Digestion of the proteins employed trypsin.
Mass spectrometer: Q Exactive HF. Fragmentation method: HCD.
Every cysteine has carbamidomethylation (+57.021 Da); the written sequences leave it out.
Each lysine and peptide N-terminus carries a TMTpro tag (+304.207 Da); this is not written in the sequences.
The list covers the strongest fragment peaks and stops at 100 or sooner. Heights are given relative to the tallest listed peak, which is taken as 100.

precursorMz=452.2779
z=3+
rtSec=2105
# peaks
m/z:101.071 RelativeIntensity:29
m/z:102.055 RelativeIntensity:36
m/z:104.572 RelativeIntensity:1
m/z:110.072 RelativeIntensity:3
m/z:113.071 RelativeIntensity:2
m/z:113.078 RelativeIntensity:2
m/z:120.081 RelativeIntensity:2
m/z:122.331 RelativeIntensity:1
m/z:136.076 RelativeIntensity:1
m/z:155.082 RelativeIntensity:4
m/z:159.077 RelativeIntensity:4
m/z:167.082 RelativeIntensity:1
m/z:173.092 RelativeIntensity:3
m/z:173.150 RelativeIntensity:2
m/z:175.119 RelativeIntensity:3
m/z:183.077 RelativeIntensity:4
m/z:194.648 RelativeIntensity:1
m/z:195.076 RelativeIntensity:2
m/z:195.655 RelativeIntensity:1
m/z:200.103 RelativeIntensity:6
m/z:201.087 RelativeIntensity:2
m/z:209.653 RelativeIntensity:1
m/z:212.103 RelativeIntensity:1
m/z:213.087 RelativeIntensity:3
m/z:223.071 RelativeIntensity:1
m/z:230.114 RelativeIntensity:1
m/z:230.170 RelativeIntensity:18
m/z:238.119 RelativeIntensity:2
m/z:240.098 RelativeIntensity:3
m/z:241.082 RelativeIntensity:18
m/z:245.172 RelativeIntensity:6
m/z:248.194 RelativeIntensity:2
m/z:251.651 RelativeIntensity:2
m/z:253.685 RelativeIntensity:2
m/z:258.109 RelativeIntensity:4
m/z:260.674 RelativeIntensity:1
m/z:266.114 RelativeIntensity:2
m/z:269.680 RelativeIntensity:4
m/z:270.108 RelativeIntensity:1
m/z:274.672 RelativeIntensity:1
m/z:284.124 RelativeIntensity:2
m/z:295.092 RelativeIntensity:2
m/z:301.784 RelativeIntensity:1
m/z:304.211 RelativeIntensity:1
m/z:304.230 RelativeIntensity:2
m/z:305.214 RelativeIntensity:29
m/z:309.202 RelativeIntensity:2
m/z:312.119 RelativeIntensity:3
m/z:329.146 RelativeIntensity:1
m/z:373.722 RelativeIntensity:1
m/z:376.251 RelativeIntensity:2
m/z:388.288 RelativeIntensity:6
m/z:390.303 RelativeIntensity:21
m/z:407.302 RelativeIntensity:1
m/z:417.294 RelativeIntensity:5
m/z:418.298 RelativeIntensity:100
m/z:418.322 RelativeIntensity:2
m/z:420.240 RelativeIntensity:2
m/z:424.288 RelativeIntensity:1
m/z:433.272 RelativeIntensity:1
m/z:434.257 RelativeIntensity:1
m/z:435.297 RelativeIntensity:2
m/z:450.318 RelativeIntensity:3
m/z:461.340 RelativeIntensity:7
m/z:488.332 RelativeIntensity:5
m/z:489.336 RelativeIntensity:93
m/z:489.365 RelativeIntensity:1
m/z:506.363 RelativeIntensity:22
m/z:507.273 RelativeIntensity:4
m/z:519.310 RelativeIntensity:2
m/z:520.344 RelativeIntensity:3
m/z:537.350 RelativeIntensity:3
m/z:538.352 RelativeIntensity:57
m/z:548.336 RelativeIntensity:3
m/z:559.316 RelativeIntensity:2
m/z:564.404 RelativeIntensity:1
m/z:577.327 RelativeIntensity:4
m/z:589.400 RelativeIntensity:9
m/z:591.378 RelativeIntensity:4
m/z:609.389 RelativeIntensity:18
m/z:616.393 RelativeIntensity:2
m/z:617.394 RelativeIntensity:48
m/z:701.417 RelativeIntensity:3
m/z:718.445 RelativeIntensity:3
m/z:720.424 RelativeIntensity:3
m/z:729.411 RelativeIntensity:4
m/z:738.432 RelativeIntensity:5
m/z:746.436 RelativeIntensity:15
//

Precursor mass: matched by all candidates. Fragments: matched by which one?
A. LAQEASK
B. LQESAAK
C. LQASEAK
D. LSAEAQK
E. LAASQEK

Candidate A: LAQEASK.

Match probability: 98%
Fragment assignments: [(101.071, "imm(Q)"), (102.055, "imm(E)"), (159.077, "int AS"), (173.092, "int EA-CO"), (183.077, "int EA-H2O"), (200.103, "int AQ"), (201.087, "int EA"), (230.114, "int QE-CO"), (240.098, "int QE-H2O"), (258.109, "int QE"), (260.674, "y2-H2O++"), (269.680, "y2++"), (305.214, "cleaved tag"), (329.146, "int AQE"), (390.303, "a1"), (418.298, "b1"), (461.340, "a2"), (489.336, "b2"), (520.344, "y2-H2O"), (538.352, "y2"), (589.400, "a3"), (591.378, "y3-H2O"), (609.389, "y3"), (617.394, "b3"), (718.445, "a4"), (720.424, "y4-H2O"), (729.411, "b4-NH3"), (738.432, "y4"), (746.436, "b4")]